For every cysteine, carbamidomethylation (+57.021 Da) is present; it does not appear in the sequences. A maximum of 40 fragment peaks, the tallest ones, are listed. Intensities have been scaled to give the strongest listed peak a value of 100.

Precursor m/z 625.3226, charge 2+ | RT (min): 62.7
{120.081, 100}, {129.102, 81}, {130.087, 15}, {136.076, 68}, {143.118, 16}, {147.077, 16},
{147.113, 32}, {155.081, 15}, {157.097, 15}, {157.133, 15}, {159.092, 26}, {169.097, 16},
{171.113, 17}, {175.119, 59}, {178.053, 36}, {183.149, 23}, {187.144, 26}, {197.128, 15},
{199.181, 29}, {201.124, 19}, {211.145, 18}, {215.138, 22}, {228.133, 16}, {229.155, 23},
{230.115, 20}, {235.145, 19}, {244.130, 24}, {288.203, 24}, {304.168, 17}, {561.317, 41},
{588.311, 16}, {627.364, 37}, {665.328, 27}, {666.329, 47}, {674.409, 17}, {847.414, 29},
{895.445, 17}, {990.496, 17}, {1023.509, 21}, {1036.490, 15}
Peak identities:
| m/z | ion |
|---|---|
| 120.081 | imm F |
| 129.102 | a2 |
| 157.097 | b2 |
| 175.119 | y1 |
| 288.203 | y2 |
| 304.168 | b3 |
| 588.311 | y5 |
| 847.414 | b8 |
Peptide: GVFVMQNADLR
Estimated probability: 99%
Other possibilities: none in contention
Modified residues: none
Mass error: +1.7 ppm
Protein: alpha-mannosidase (AMS1_1, A0ABP0BDM6)
Residues whose order the peaks leave open: G1-V2, V4-Q6, N7-A8

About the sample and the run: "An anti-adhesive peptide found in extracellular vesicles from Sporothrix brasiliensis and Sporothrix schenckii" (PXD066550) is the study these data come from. Source organism: Sporothrix sp. Peptides were produced with trypsin as the protease. The peptide ions were fragmented by HCD; the mass spectrometer was Orbitrap Exploris 480.